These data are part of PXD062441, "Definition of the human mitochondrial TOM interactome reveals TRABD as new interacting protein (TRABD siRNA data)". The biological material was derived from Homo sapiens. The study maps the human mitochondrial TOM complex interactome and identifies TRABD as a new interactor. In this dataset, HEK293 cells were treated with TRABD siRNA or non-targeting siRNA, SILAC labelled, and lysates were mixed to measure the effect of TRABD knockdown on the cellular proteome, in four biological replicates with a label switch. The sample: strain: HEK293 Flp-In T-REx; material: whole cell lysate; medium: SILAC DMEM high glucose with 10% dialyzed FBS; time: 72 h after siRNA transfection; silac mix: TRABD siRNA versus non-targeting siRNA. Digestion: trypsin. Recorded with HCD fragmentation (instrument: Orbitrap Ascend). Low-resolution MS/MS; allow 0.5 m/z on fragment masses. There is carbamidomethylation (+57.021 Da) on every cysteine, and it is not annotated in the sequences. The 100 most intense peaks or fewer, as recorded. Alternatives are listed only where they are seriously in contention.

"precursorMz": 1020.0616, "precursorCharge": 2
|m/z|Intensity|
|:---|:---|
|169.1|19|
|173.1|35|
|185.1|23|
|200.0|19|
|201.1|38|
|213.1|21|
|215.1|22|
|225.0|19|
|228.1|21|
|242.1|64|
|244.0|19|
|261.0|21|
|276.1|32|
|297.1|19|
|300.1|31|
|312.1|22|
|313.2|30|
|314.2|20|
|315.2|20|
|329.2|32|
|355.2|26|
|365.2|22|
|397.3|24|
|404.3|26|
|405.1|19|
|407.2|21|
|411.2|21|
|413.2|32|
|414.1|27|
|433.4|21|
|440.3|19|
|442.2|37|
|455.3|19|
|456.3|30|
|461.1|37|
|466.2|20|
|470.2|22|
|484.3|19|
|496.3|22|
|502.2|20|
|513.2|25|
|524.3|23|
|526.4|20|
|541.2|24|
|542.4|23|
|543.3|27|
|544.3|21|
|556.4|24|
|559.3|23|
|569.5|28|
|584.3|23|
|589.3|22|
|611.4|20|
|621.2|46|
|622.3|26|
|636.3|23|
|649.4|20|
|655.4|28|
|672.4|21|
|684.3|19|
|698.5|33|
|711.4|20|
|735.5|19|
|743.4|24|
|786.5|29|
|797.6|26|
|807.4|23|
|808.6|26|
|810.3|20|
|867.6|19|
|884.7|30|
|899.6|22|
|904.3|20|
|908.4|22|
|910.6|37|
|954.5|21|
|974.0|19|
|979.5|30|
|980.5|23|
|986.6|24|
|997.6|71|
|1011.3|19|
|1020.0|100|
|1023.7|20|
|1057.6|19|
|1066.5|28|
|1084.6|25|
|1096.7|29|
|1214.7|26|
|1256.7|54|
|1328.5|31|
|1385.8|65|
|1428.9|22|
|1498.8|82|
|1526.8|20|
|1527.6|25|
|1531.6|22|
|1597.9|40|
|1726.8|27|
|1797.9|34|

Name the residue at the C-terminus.
That is lysine (K).

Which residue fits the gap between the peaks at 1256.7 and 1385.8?
Observed 129.1, residue mass 129.0, matched to glutamate (E).

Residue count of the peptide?
A total of 18 residues.

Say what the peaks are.
355.2 is y3 +SLK[Label:13C(6)15N(2)] | 456.3 is y4 +T | 569.5 is y5 +L | 698.5 is y6 +E | 797.6 is y7 +V | 910.6 is y8 +L | 997.6 is y9 +S | 1096.7 is y10 +V | 1256.7 is y11 +C | 1385.8 is y12 +E | 1498.8 is y13 +L | 1597.9 is y14 +V | 1726.8 is y15 +E | 1797.9 is y16 +A | 899.6 is y16++ | 242.1 is b2 +LQ | 313.2 is b3 +A | 442.2 is b4 +E | 541.2 is b5 +V | 225.0 is b2-NH3 | 524.3 is b5-NH3 | 636.3 is b6-H2O | 513.2 is a5 | 1011.3 is parent-H2O++

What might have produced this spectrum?
LQAEVLECVSLVELTSLK[Label:13C(6)15N(2)] [99%]

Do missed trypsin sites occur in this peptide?
Zero missed sites.